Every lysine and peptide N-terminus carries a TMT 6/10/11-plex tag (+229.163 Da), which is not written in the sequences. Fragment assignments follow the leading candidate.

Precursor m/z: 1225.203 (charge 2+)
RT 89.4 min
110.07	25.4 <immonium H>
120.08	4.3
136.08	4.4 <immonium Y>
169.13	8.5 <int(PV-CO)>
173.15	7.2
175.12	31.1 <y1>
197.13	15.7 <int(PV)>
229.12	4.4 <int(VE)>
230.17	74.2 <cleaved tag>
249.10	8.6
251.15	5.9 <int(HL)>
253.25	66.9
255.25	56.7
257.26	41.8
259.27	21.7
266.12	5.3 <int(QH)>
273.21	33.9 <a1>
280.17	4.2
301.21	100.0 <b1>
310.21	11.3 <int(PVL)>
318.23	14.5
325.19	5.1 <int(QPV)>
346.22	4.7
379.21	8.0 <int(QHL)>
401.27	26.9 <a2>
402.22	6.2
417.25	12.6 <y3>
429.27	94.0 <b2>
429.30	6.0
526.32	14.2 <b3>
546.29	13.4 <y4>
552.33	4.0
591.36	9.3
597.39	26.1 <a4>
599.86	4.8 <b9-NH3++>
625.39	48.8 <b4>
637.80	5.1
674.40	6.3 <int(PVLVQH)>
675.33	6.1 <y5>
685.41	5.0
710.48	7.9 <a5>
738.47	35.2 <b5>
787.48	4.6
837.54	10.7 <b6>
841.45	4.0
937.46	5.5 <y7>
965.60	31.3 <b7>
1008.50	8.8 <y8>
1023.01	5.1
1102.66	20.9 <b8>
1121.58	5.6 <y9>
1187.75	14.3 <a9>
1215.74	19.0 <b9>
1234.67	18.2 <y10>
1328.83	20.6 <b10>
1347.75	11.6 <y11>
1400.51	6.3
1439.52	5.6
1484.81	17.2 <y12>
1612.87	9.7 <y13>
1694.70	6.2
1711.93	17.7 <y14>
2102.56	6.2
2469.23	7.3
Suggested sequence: AQPVLVQHLLLAYVEEIER
Reliability: 99%
Modified residues: only the fixed ones
Formula: C110[13C]4H186N27[15N]O31
Share of listed intensity explained: 73%
Bond coverage: 16 of 18
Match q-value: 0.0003
Order not shown by the fragments: Y13-V14, I17-E18

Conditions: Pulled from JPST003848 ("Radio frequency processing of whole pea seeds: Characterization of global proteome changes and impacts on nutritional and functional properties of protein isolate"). Biological source: Lathyrus oleraceus subsp. oleraceus. The sample: material: seed protein isolate. Proteolytic enzyme: trypsin. Instrument of acquisition: Q Exactive.